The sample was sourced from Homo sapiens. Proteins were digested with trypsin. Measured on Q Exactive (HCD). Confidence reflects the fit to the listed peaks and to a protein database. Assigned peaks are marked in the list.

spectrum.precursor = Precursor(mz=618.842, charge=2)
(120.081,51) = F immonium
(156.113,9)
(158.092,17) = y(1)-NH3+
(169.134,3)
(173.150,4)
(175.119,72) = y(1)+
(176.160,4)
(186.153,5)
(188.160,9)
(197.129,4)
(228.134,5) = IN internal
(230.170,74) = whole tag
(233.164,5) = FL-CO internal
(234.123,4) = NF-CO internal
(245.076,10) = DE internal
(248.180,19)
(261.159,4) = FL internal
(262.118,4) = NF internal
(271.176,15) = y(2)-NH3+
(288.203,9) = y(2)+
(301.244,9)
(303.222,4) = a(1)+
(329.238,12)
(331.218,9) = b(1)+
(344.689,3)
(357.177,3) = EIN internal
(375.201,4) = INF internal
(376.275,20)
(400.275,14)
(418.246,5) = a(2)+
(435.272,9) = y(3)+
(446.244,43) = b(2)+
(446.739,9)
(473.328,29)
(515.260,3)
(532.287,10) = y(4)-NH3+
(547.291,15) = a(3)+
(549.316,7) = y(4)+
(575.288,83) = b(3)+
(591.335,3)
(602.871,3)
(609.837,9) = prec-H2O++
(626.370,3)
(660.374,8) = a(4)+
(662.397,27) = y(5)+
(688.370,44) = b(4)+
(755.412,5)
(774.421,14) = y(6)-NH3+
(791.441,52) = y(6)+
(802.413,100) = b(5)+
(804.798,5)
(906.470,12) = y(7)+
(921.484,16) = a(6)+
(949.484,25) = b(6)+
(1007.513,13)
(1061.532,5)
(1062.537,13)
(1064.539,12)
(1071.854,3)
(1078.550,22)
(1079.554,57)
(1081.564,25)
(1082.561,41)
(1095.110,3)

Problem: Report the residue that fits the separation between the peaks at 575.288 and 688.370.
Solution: The gap equals 113.082 and corresponds to leucine or isoleucine (L/I), which has a residue mass of 113.084.

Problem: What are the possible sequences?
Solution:
1. (+229.16)-TDEINFLR 99%

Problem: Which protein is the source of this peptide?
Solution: Keratin, type II cytoskeletal 6A (KRT6A, P02538), residues 292 to 299 (not unique: other genes encoding it, 3).